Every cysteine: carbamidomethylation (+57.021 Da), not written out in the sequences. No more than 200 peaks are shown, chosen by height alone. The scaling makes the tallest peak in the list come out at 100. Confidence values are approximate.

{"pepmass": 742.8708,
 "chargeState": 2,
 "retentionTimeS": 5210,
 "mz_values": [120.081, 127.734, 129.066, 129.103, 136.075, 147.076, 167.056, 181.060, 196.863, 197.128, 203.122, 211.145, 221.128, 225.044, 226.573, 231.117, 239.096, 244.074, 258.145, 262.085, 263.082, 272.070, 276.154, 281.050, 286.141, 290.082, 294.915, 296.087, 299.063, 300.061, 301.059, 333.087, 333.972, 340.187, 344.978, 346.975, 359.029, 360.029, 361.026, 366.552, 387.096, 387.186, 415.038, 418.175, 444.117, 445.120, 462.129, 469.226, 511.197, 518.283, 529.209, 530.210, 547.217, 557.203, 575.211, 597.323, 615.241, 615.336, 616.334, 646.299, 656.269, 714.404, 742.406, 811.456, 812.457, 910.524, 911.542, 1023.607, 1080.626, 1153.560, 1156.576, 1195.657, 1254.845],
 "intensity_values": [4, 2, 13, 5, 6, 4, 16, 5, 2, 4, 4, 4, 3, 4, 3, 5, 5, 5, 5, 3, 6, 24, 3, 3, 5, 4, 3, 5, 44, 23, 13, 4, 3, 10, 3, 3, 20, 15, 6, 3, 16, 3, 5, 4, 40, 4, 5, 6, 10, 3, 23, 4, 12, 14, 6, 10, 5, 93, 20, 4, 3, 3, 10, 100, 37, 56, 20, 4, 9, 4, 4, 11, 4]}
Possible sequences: {"ECDGIVPVPLEEK": "confident"}
Mods: only the fixed ones; Calculated monoisotopic mass: 1483.7228 Da; Mass error: +2.8 ppm; Intensity explained: 62%; Backbone bonds with an ion: 9 of 12; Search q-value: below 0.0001; From protein: Small ribosomal subunit protein bS6m (Mrps6, P58064); Taxon: Mus musculus; Neutral mass: 1483.727 Da; Order taken from the database: E1-C2, L10-E11, E12-K13
Annotated peaks: 129.103 (y1-H2O+); 197.128 (internal VP); 211.145 (internal PL); 258.145 (y2-H2O+); 262.085 (a2+); 272.070 (b2-H2O+); 276.154 (y2+); 286.141 (internal DGI); 290.082 (b2+); 333.087 (internal CDG); 340.187 (internal PLE); 387.096 (b3-H2O+); 387.186 (y3-H2O+); 444.117 (b4-H2O+); 445.120 (b4-H2O+ isotope); 462.129 (b4+); 469.226 (internal PLEE); 518.283 (y4+); 547.217 (a5+); 557.203 (b5-H2O+); 575.211 (b5+); 597.323 (y5-H2O+); 615.336 (y5+); 616.334 (y5+ isotope); 656.269 (b6-H2O+); 714.404 (y6+); 811.456 (y7+); 812.457 (y7+ isotope); 910.524 (y8+); 1023.607 (y9+); 1080.626 (y10+); 1195.657 (y11+)

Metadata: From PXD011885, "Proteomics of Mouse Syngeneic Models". The sample analysed here came from Mus musculus. Protein digestion was performed with trypsin. The peptide ions were fragmented by HCD; the mass spectrometer was Q Exactive.